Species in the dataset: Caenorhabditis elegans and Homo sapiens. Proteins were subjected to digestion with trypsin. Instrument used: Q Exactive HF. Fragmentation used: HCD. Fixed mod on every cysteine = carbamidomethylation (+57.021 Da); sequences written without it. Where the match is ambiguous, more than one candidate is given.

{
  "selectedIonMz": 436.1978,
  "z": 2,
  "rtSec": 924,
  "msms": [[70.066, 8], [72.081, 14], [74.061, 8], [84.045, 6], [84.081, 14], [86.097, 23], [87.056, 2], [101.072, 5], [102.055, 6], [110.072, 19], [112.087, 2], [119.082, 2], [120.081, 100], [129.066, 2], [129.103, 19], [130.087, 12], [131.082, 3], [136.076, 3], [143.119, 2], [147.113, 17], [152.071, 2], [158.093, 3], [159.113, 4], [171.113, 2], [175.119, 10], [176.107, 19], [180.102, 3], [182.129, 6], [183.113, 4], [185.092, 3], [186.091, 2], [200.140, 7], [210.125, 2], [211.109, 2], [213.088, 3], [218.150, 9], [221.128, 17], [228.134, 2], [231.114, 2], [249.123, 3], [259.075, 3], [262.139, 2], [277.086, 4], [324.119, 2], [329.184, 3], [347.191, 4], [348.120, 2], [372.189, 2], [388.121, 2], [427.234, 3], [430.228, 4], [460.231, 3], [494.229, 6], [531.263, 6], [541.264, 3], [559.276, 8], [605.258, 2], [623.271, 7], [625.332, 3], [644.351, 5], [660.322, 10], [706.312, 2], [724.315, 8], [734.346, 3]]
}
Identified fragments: 74.061 -> imm. T | 84.045 -> imm. E-H2O | 84.081 -> imm. K-NH3 | 102.055 -> imm. E | 120.081 -> imm. F | 129.103 -> y1-H2O | 130.087 -> y1-NH3 | 147.113 -> y1 | 200.140 -> y2-H2O | 218.150 -> y2 | 221.128 -> a2 | 231.114 -> b2-H2O | 249.123 -> b2 | 259.075 -> internal EM(ox)-H2O | 277.086 -> internal EM(ox) | 329.184 -> y3-H2O | 347.191 -> y3 | 348.120 -> internal M(ox)EA | 430.228 -> y4-CH4SO | 494.229 -> y4 | 559.276 -> y5-CH4SO | 605.258 -> y5-H2O | 623.271 -> y5 | 660.322 -> y6-CH4SO | 706.312 -> y6-H2O | 724.315 -> y6
Candidates:
1. FTEM(ox)EAK	99%
Mods: oxidation on M4
Source protein: Golgi apparatus protein 1 homolog (F14E5.2, Q19459)
Protein positions: 625-631
Taxon: Caenorhabditis elegans
Observed mass: 870.381 Da